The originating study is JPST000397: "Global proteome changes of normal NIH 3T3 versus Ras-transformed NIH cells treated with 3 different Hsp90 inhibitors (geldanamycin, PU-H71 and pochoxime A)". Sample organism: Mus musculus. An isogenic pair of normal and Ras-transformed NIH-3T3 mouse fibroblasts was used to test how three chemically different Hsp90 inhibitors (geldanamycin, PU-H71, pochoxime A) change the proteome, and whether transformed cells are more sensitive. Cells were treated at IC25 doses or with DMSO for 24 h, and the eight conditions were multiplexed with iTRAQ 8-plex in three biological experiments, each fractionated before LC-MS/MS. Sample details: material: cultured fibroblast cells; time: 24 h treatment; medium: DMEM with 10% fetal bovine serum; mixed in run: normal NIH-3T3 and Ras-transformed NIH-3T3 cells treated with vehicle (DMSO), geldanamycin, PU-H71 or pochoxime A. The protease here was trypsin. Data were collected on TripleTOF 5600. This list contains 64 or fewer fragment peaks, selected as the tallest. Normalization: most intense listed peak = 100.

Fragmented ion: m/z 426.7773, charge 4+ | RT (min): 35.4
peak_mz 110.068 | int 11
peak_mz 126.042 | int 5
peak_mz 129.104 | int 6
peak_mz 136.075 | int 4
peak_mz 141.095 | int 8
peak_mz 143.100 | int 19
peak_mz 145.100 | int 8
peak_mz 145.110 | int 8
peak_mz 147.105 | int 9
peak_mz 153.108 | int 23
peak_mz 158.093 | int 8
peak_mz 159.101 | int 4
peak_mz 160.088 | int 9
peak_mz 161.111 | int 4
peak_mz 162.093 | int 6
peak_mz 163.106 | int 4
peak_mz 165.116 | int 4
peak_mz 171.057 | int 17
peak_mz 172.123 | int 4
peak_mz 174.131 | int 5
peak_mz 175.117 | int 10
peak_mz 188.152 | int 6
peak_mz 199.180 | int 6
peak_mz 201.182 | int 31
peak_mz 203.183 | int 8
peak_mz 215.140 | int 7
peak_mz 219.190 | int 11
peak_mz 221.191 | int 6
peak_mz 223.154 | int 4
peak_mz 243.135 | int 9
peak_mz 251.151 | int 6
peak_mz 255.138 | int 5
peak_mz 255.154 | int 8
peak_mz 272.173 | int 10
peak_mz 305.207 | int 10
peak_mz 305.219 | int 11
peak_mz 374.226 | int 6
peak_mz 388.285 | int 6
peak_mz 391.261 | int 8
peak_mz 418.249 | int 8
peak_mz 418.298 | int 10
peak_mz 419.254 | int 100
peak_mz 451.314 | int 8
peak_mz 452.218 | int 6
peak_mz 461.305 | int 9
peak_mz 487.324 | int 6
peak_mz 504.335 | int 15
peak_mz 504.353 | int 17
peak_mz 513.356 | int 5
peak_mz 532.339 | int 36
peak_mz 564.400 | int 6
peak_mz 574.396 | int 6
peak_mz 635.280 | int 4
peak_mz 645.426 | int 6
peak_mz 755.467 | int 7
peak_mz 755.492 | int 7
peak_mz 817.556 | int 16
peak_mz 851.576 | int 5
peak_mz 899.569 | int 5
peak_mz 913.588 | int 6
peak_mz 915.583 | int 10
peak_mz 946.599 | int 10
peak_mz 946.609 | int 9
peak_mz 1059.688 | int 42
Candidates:
* [+304.2054]-NLILELK[+304.2054]PR (99%)
Mods: an iTRAQ 8-plex tag on the N-terminus and an iTRAQ 8-plex tag on K7
Molecular formula: C64[13C]14H138N20[15N]2O19
Calculated mass: 1703.0919 Da
Mass error: -6.9 ppm
Explained intensity: 38%
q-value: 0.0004
Protein match: Unconventional myosin-Va (Myo5a, Q99104)
Organism: Mus musculus
Stretches of unproven order: L6-K7
Annotation: 158.093 y1-NH3, 175.117 y1, 272.173 y2, 391.261 a1, 419.254 b1, 504.353 a2, 532.339 b2, 645.426 b3, 817.556 y4, 946.599 y5, 1059.688 y6